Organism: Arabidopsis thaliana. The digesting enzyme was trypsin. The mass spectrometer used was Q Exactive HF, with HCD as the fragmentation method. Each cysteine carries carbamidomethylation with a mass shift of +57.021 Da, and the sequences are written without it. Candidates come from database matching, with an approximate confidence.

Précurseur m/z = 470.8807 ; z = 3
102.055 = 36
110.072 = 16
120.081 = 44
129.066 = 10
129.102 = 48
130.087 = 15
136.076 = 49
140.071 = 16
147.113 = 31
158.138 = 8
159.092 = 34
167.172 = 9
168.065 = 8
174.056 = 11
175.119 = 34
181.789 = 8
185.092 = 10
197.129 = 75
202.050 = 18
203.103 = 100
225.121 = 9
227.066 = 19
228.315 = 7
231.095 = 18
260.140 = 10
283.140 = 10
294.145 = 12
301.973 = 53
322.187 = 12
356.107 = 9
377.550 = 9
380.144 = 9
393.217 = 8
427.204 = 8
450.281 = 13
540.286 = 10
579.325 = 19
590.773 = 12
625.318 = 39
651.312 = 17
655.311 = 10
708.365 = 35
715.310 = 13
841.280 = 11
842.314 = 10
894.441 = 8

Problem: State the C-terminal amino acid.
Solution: Arginine, written R.

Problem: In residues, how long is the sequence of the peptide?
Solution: 11 residues long.

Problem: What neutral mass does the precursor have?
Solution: 1409.620 Da [(m/z − 1.00728) × 3].

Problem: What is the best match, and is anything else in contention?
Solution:
1. TEGDNWEEKFR - 99%

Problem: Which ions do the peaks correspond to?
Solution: 102.06 Imm-E | 120.08 Imm-F | 159.09 Imm-W | 175.12 y1 | 203.10 a2 | 231.10 b2 | 322.19 y2 | 450.28 y3 | 579.33 y4 | 590.77 y9++ | 708.37 y5 | 894.44 y6